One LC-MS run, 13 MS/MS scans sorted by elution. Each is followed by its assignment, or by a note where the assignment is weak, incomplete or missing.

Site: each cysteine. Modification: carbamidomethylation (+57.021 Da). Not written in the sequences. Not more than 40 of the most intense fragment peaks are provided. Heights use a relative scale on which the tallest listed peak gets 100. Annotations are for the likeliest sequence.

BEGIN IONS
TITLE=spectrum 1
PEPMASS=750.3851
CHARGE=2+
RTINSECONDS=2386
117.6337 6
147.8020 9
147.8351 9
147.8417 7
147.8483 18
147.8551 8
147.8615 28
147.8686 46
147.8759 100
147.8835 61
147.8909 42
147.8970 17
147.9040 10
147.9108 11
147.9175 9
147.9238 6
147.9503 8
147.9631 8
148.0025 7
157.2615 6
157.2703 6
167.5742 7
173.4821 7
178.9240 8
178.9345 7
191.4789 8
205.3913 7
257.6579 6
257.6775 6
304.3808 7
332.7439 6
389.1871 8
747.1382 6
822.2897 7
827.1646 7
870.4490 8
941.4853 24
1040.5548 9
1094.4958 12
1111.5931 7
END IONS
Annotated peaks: 870.4490 y9, 941.4853 y10, 1040.5548 y11, 1111.5931 y12, 389.1871 b3
Likeliest peptide: M(ox)QLAVAAEAAGQPAR
Confidence in the match: 90%
Other possibilities: none close
Modifications: oxidation on M1 | Bond coverage: 4 of 14

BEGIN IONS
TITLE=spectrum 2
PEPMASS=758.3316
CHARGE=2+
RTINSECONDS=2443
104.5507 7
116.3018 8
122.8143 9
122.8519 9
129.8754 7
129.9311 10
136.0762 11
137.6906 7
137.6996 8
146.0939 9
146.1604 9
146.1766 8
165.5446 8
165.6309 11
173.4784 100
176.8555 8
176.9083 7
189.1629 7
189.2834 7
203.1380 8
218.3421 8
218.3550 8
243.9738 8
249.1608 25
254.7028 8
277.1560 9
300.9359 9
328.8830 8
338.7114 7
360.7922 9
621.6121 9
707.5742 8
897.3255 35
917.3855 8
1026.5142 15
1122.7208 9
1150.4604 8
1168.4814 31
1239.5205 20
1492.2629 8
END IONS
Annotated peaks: 897.3255 y7, 1168.4814 y10, 1239.5205 y11, 277.1560 b2, 1150.4604 y10-H2O, 249.1608 a2, 136.0762 imm Y
Likeliest peptide: LYAGTLCEGDTCR
Confidence in the match: 90%
Other possibilities: none close
Modifications: only the fixed ones | Bond coverage: 3 of 12

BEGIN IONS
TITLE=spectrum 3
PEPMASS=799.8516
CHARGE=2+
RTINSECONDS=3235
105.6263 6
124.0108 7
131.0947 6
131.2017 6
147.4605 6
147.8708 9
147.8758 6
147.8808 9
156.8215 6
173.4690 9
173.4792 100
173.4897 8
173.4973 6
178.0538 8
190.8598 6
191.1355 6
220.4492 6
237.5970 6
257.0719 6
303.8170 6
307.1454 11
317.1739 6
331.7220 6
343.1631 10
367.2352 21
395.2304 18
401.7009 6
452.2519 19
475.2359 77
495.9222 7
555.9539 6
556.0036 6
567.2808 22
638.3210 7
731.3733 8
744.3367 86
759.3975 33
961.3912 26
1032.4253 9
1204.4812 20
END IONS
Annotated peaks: 307.1454 y2, 475.2359 y4, 744.3367 y7, 961.3912 y9, 1032.4253 y10, 1204.4812 y12, 395.2304 b4, 452.2519 b5, 567.2808 b6, 638.3210 b7, 367.2352 a4, 343.1631 int(GLGD)
Likeliest peptide: (pyro)-QIGLGDAGCPGDPACK
Confidence in the match: 90%
Other possibilities: none close
Modifications: cyclisation to pyroglutamate on the N-terminus | Bond coverage: 7 of 15

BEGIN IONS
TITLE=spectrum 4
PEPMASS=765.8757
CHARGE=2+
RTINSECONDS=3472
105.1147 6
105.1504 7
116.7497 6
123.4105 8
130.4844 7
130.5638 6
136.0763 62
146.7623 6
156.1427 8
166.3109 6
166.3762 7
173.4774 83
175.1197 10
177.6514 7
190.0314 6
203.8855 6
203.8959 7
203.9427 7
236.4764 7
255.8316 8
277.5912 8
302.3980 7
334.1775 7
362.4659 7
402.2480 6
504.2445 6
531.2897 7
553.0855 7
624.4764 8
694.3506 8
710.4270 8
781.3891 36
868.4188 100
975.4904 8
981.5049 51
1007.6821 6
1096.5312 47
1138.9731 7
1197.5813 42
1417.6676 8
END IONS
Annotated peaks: 175.1197 y1, 402.2480 y3, 531.2897 y4, 694.3506 y5, 781.3891 y6, 868.4188 y7, 981.5049 y8, 1096.5312 y9, 1197.5813 y10, 1417.6676 y12, 334.1775 b3, 136.0763 imm Y
Likeliest peptide: LGYTDLSSYEQVR
Confidence in the match: 99%
Other possibilities: none close
Modifications: none | Bond coverage: 10 of 12

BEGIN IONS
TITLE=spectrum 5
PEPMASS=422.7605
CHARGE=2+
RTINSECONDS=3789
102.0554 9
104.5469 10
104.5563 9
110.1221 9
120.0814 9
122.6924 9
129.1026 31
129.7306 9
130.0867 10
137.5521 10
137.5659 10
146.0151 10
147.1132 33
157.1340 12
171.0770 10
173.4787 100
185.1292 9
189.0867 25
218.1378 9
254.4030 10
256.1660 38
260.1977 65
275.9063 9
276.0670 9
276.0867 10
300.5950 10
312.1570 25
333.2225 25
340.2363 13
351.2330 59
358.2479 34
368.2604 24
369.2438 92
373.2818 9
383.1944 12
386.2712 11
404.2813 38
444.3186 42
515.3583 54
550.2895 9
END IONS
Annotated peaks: 147.1132 y1, 260.1977 y2, 373.2818 y3, 444.3186 y4, 515.3583 y5, 129.1026 y1-H2O, 130.0867 y1-NH3, 312.1570 b3-H2O, 383.1944 b4-H2O, 102.0554 a1, 189.0867 a2, 256.1660 int(LAA)
Likeliest peptide: ESLAAILK
Confidence in the match: 99%
Other possibilities: none close
Modifications: none | Bond coverage: 5 of 7

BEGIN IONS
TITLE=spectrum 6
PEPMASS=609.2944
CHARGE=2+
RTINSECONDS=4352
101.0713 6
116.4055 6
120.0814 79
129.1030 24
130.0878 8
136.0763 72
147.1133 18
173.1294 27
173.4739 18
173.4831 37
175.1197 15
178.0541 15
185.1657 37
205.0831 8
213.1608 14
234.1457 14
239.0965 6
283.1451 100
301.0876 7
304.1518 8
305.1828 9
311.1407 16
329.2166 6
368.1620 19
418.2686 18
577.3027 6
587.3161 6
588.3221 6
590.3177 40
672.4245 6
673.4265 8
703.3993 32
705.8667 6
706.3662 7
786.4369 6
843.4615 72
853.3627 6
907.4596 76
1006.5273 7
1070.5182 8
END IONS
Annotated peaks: 147.1133 y1, 234.1457 y2, 305.1828 y3, 418.2686 y4, 590.3177 y6, 703.3993 y7, 907.4596 y9, 1070.5182 y10, 311.1407 b2, 368.1620 b3, 129.1030 y1-H2O, 130.0878 y1-NH3, 786.4369 y8-CH4SO, 843.4615 y9-CH4SO, 1006.5273 y10-CH4SO, 283.1451 a2, 577.3027 precursor-CH4SO^2, 120.0814 imm F, 136.0763 imm Y
Likeliest peptide: FYGM(ox)LGDLASK
Confidence in the match: 99%
Other possibilities: none close
Modifications: oxidation on M4 | Bond coverage: 9 of 10

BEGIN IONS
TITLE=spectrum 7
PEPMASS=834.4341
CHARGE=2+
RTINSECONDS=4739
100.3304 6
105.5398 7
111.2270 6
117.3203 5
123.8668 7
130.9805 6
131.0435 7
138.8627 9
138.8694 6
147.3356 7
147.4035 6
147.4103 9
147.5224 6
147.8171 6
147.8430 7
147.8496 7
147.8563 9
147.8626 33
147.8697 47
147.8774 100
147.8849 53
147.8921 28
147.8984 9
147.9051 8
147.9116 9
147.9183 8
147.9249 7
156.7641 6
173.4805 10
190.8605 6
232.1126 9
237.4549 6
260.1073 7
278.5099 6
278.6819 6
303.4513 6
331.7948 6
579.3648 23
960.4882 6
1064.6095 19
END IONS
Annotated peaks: 579.3648 y5, 1064.6095 y10, 260.1073 b2, 232.1126 a2
Likeliest peptide: CVMNVGVDTLPPLPR
Confidence in the match: 60%
Other possibilities: other (40%)

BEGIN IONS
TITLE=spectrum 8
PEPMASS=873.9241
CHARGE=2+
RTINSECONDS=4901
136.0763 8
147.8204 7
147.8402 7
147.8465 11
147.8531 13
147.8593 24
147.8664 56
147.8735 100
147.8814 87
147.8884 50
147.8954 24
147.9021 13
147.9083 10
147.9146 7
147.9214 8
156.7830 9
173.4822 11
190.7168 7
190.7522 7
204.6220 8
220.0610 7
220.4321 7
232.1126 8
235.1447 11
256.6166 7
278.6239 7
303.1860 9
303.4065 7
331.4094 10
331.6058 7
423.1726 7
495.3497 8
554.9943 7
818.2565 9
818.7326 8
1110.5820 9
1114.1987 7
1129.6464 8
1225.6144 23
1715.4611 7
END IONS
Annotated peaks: 1110.5820 y10, 1225.6144 y11, 423.1726 b3, 235.1447 a2, 136.0763 imm Y
Likeliest peptide: YVCVDGPVFSYAELK
Confidence in the match: 60%
Other possibilities: other (40%)

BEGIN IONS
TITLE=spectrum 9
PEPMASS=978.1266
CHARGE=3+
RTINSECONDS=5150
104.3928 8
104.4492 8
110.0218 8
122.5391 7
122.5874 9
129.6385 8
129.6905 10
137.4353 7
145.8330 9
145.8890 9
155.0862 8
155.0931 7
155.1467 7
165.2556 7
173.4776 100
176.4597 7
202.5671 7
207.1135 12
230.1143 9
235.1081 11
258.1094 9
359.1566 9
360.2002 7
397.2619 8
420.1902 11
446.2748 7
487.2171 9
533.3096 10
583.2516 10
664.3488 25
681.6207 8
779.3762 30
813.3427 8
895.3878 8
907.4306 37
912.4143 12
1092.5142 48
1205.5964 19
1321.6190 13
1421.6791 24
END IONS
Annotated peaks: 446.2748 y4, 533.3096 y5, 664.3488 y6, 779.3762 y7, 907.4306 y8, 1092.5142 y10, 1205.5964 y11, 1421.6791 y13, 235.1081 b2, 420.1902 b4, 583.2516 b5, 813.3427 b7, 912.4143 b8, 895.3878 b8-NH3, 207.1135 a2, 230.1143 int(TQ), 258.1094 int(QE), 359.1566 int(TQE), 487.2171 int(TQEQ)
Likeliest peptide: YAGQYTEVTQEQITDLNAQDMSSALR
Confidence in the match: 99%
Other possibilities: none close
Modifications: none | Bond coverage: 13 of 25

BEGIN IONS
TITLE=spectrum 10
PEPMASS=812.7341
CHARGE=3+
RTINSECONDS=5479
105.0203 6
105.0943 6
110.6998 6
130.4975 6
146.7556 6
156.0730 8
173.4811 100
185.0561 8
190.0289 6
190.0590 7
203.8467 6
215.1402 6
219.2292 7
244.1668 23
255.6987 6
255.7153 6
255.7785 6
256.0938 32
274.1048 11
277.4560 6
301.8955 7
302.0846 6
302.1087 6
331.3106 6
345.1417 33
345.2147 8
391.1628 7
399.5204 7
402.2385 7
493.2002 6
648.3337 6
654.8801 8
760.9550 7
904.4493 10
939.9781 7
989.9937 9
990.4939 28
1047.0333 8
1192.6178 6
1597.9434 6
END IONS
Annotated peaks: 244.1668 y2, 402.2385 y4, 989.9937 y18^2, 274.1048 b3, 345.1417 b4, 185.0561 b2-H2O, 256.0938 b3-H2O
Likeliest peptide: DSAAITAYCLNHGYVDALVSAPK
Confidence in the match: 60%
Other possibilities: other (40%)

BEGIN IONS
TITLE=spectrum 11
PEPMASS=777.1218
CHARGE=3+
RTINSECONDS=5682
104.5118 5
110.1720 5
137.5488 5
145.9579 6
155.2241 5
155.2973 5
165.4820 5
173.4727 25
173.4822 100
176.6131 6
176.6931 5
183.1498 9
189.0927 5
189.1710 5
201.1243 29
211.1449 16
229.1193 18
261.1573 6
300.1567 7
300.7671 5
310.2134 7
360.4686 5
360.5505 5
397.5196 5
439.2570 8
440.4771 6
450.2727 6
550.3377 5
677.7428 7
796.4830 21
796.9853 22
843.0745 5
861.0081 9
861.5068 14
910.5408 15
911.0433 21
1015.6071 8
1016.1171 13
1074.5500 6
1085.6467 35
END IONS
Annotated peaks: 261.1573 y2, 796.4830 y15^2, 861.0081 y16^2, 910.5408 y17^2, 1015.6071 y19^2, 229.1193 b2, 300.1567 b3, 201.1243 a2, 310.2134 int(PLV), 439.2570 int(PLVE), 796.9853 y15^2+i, 861.5068 y16^2+i, 911.0433 y17^2+i, 1016.1171 y19^2+i
Likeliest peptide: DIAPLVEPIAAETRPVVVVVNK
Confidence in the match: 90%
Other possibilities: none close
Modifications: none | Bond coverage: 6 of 21

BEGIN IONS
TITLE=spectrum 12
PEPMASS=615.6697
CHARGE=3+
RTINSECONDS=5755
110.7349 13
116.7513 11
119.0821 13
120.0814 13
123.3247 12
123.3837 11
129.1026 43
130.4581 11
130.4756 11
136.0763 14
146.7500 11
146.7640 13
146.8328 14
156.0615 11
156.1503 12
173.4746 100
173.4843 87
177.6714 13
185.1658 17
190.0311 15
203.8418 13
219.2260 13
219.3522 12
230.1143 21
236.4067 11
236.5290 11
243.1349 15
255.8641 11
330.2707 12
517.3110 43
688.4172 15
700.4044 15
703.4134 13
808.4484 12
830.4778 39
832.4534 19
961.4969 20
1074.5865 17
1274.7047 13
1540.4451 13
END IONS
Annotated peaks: 703.4134 y6, 832.4534 y7, 961.4969 y8, 1074.5865 y9, 1274.7047 y11, 808.4484 y14^2, 230.1143 b2, 129.1026 y1-H2O
Likeliest peptide: TQELVSLLEESEALRK
Confidence in the match: 90%
Other possibilities: none close
Modifications: none | Bond coverage: 6 of 15

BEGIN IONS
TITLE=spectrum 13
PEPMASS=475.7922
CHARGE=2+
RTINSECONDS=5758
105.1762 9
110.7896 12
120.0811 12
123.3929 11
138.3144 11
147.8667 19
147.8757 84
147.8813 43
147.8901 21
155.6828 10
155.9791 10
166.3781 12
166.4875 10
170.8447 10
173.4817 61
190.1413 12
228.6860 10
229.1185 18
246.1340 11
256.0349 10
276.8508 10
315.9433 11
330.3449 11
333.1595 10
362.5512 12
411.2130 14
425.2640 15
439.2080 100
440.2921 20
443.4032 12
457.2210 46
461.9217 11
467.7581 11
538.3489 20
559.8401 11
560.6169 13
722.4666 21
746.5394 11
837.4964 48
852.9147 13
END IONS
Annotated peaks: 425.2640 y3, 538.3489 y4, 722.4666 y6, 837.4964 y7, 229.1185 b2
Likeliest peptide: IDALLHLR
Confidence in the match: 98%
Other possibilities: none close
Modifications: none | Bond coverage: 4 of 7

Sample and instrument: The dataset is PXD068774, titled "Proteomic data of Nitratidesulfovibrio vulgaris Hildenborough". The biological material was derived from Nitratidesulfovibrio vulgaris str. Hildenborough. Sample conditions: strain: Hildenborough DSM 644; material: whole cell pellet; treatment: no sulfamethoxazole; dose: 0 µM; medium: hydrogen, acetate, sulfate; time: day 31, late stationary phase; extract: tryptic digest of crude extract. Proteolysis: trypsin. Acquisition details: instrument Orbitrap Fusion, fragmentation HCD.